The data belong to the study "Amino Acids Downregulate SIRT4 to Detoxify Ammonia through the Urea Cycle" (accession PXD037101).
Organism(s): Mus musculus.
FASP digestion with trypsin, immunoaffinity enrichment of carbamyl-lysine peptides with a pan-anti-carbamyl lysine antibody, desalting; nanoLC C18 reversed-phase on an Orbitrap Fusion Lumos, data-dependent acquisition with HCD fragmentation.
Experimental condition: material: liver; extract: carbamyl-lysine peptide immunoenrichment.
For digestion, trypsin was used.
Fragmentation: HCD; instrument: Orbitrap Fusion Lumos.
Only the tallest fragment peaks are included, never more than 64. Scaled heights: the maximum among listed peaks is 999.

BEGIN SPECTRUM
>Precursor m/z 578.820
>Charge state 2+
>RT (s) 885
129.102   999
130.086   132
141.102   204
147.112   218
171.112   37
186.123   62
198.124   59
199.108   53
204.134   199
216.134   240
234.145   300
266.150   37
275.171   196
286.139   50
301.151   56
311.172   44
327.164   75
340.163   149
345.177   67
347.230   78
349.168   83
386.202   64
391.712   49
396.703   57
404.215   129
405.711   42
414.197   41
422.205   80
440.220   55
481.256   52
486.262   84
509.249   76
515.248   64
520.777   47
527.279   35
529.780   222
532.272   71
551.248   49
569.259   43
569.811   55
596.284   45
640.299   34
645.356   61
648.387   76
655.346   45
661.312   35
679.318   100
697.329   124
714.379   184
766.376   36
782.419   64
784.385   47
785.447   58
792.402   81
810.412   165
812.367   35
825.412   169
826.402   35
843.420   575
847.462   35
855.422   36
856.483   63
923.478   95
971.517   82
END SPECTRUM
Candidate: K(cam)DAHSTLLSK
Conf.: 0.75
Could also be: (cam)-KDAHSTLLSK - 0.15
Protein match: Protein NipSnap homolog 1 (Nipsnap1, O55125)
Fragment ions for the first candidate: 147.112 [y1], 234.145 [y2], 347.230 [y3], 648.387 [y6], 785.447 [y7], 856.483 [y8], 971.517 [y9], 486.262 [y9++], 301.151 [b2], 509.249 [b4], 596.284 [b5], 697.329 [b6], 349.168 [b6++], 810.412 [b7], 405.711 [b7++], 129.102 [y1-H2O], 130.086 [y1-NH3], 216.134 [y2-H2O], 679.318 [b6-H2O], 340.163 [b6-H2O++], 792.402 [b7-H2O], 396.703 [b7-H2O++], 481.256 [a4], 782.419 [a7], 569.811 [precursor-H2O++]